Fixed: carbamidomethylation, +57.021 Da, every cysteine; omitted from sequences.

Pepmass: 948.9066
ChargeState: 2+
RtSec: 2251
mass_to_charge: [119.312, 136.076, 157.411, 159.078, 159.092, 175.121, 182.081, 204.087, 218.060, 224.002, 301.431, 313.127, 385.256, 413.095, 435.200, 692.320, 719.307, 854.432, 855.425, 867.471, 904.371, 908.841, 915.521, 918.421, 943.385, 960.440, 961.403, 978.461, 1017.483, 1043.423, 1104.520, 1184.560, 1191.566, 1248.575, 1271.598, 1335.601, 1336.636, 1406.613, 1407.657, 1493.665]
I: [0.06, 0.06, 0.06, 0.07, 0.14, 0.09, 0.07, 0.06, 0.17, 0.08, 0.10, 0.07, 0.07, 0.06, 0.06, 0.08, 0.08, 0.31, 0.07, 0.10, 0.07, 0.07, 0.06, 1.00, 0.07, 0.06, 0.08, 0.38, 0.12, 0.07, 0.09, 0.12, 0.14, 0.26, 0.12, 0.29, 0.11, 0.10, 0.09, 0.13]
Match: GCWSASGSSVPEM[Oxidation]CPIR [0.99]
Formula: C77H121N23O27S3 | Theoretical neutral mass: 1895.7964 Da | Precursor error: +1.2 ppm | Matched intensity: 52% | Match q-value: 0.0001 | Source protein: Fibrillin-1 (fbn1, A0AC58HW06) | Residues: 377-393 | Stretches of unproven order: G1-C2, P11-E12, M13-C14, P15-I16
Peak annotations: {"y7+": 918.421, "y12+": 1335.601, "y11+": 1248.575, "b2+": 218.060, "W immonium": 159.092, "y10+": 1191.566, "y14+": 1493.665, "y8+": 1017.483, "y13+": 1406.613, "y9+": 1104.520, "y1+": 175.121, "y5+": 692.320, "y3+": 385.256, "internal SA": 159.078}

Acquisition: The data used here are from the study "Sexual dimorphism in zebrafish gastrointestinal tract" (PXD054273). Biological source: Danio rerio. Proteins were proteolysed with trypsin. Fragmentation by HCD; spectra measured on Q Exactive HF.